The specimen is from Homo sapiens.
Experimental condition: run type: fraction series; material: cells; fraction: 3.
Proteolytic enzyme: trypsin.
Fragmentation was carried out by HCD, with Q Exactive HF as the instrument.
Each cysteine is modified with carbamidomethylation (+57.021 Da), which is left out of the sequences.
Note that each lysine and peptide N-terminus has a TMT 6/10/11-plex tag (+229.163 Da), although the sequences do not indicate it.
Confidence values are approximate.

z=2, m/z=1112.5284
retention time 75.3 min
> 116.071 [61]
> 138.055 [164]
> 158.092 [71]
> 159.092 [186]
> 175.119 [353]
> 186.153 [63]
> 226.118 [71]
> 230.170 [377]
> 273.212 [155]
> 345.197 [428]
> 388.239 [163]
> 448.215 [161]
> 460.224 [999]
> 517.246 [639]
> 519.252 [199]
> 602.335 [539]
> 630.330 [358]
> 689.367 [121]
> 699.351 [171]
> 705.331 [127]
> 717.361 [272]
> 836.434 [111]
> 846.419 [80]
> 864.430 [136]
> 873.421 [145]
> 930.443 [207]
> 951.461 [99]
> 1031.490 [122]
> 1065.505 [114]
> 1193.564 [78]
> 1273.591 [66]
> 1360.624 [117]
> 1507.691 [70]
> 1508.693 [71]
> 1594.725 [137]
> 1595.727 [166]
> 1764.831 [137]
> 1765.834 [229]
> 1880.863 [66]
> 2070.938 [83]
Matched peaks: y1-NH3 158.092 | imm(W) 159.092 | y1 175.119 | internal GPA 226.118 | tag ion 230.170 | b1 345.197 | y4 448.215 | b2 460.224 | b3 517.246 | y5 519.252 | a4 602.335 | b4 630.330 | a5 689.367 | b5-H2O 699.351 | y6 705.331 | b5 717.361 | a6 836.434 | b6-H2O 846.419 | b6 864.430 | y8 873.421 | y9 930.443 | b7 951.461 | y10 1031.490 | b8 1065.505 | b9 1193.564 | y12 1273.591 | y13 1360.624 | y14 1507.691 | y14 13C 1508.693 | y15 1594.725 | y15 13C 1595.727 | y17 1764.831 | y17 13C 1765.834
Ranked matches:
- DDGISFSNQTGPAWAGSER | 0.99
Modified residues: only the fixed ones
Precursor mass error: +1.2 ppm
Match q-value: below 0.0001
Protein match: Eukaryotic translation initiation factor 2 subunit 2 (EIF2S2, P20042)
Species: Homo sapiens
Neutral mass: 2223.042 Da
Order not shown by the fragments: P12-A13, G16-E18